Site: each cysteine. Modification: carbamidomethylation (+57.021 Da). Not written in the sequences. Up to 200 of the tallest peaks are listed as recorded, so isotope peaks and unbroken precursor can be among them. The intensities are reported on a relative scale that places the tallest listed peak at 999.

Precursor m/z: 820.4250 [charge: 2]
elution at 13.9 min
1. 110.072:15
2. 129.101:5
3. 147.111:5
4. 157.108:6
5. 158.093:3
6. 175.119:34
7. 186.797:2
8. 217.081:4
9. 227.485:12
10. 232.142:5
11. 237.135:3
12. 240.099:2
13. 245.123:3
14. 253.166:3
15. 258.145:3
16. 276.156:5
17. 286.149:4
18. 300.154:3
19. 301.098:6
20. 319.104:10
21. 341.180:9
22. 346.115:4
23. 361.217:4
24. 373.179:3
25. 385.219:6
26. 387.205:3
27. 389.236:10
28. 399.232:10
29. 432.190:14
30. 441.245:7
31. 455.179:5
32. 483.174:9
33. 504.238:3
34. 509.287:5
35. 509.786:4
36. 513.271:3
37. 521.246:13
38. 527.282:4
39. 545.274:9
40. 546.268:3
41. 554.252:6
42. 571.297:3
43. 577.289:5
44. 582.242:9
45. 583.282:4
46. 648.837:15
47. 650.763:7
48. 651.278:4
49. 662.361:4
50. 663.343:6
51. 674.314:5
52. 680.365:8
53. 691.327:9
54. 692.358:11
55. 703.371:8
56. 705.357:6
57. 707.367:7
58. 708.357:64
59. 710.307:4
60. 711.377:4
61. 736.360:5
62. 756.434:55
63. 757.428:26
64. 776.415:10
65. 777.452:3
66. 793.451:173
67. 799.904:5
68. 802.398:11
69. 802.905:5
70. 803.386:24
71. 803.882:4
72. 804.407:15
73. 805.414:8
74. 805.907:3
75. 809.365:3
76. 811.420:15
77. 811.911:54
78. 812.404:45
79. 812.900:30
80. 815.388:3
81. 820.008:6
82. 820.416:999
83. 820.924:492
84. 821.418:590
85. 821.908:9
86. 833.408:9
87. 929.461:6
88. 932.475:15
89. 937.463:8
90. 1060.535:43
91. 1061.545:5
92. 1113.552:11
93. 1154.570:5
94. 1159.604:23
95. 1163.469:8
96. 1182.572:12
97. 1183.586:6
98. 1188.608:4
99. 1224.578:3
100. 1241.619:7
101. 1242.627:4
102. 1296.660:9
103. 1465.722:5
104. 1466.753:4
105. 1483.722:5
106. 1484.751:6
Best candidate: RLEQPSPESSAPVSR
Confidence: 99%
Mods: none
Elemental formula: C68H114N22O25
Share of listed intensity explained: 53%
Bond coverage: 8 of 14
Protein: KIAA1217 (KIAA1217, A0A3Q1N716)
Organism: Bos taurus
Observed mass: 1638.835 Da
Peak assignments:
157.108: y1-H2O
158.093: y1-NH3
175.119: y1
245.123: y2-NH3
253.166: b2-NH3
361.217: y3
399.232: b3
441.245: y4-NH3
504.238: b9-NH3²⁺
509.287: b4-H2O
527.282: b4
583.282: b11-NH3²⁺
703.371: y7
711.377: b6
811.420: parent-H2O²⁺
811.911: parent-NH3²⁺
815.388: y8-NH3
820.416: parent²⁺
820.924: parent²⁺ M+1
929.461: y9
937.463: b8
1113.552: y11
1154.570: a11
1182.572: b11
1224.578: y12-NH3
1241.619: y12
1242.627: y12 M+1
1465.722: b14
1483.722: y14

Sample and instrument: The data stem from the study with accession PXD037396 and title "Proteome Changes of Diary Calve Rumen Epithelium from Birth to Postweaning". Material from Bos taurus was analysed. Recorded for this sample: strain: Holstein; material: rumen epithelium. Proteins were subjected to digestion with trypsin. Spectra from Q Exactive HF, fragmentation method HCD.